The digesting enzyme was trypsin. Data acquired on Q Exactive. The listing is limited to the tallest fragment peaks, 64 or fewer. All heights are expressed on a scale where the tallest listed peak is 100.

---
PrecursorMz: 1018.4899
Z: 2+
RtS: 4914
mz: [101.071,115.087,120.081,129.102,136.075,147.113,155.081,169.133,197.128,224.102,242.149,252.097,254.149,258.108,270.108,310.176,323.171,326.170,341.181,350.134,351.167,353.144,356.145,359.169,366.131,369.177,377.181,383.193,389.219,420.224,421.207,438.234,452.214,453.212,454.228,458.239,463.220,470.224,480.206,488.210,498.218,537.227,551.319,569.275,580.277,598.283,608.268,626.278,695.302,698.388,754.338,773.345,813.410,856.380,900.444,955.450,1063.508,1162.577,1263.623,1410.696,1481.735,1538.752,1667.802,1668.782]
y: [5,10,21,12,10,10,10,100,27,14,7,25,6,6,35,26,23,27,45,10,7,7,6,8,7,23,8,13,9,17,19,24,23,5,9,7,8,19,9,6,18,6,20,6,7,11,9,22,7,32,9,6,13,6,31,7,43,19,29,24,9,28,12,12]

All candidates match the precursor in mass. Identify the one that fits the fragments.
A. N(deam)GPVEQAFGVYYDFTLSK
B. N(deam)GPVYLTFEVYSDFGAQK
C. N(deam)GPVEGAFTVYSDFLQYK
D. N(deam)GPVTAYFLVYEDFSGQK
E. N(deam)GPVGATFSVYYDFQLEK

C, which is N(deam)GPVEGAFTVYSDFLQYK. The matched b and y ions number 8 for A, 4 for B, 19 for C, 5 for D and 5 for E.

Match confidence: very strong
Identified fragments: {"101.071": "immonium Q", "120.081": "immonium F", "129.102": "y1-H2O", "136.075": "immonium Y", "147.113": "y1", "155.081": "internal GP", "169.133": "internal PV-CO", "197.128": "internal PV", "242.149": "internal LQ", "252.097": "b3-H2O", "254.149": "internal GPV", "258.108": "internal EGA", "270.108": "b3", "310.176": "y2", "326.170": "internal PVE", "341.181": "a4", "350.134": "internal SDF", "351.167": "b4-H2O", "366.131": "internal YSD", "369.177": "b4", "377.181": "internal GAFT", "383.193": "internal GPVE", "389.219": "internal FLQ", "420.224": "y3-H2O", "421.207": "y3-NH3", "438.234": "y3", "454.228": "internal PVEGA", "463.220": "internal SDFL", "470.224": "a5", "480.206": "b5-H2O", "498.218": "b5", "537.227": "b6-H2O", "551.319": "y4", "598.283": "a7", "608.268": "b7-H2O", "626.278": "b7", "698.388": "y5", "773.345": "b8", "813.410": "y6", "856.380": "b9-H2O", "900.444": "y7", "955.450": "b10-H2O", "1063.508": "y8", "1162.577": "y9", "1263.623": "y10", "1410.696": "y11", "1481.735": "y12", "1538.752": "y13", "1667.802": "y14"}